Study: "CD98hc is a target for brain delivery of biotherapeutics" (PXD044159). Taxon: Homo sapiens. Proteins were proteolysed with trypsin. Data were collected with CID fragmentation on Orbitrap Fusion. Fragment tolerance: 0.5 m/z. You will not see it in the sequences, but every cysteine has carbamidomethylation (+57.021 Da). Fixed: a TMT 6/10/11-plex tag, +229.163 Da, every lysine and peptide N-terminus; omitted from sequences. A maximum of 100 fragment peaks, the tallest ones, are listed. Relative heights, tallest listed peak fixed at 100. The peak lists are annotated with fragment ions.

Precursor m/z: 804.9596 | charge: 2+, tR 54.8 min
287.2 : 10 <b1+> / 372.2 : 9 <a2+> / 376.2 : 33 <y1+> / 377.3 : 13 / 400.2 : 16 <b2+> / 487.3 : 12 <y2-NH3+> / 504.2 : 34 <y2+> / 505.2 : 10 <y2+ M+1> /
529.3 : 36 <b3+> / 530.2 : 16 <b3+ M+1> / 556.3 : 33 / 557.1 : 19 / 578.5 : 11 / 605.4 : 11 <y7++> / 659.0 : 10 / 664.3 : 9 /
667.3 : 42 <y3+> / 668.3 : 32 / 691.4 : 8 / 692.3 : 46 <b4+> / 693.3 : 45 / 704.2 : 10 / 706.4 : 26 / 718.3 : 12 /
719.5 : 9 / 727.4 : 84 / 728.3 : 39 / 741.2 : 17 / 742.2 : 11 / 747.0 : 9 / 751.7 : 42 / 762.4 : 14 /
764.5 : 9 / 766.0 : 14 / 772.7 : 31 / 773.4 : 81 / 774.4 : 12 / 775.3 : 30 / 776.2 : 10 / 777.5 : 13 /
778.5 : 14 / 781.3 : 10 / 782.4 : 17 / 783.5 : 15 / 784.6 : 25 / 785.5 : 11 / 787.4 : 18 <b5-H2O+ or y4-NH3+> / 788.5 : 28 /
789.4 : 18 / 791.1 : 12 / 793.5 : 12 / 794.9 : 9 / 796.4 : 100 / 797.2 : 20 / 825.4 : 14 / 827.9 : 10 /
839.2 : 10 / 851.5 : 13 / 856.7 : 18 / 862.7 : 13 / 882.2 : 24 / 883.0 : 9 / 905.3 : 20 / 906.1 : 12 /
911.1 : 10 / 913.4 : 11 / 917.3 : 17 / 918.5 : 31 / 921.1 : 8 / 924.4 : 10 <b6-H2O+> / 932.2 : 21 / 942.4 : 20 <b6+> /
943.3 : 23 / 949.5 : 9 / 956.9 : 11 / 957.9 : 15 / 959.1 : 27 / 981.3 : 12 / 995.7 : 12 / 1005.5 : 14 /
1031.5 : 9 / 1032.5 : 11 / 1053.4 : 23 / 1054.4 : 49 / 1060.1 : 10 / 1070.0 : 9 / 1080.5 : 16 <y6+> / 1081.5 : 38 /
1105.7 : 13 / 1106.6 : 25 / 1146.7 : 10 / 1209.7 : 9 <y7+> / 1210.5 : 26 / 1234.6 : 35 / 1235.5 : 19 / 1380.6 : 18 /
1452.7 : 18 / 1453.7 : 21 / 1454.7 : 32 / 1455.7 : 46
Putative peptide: GIEYLHYQK (confidence 99%)
Precursor error: -1.9 ppm; Bonds covered: 7 of 8; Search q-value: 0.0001; From protein: Calcium/calmodulin-dependent protein kinase kinase 2 (CAMKK2, Q96RR4); Location: 299-307; Observed mass: 1607.905 Da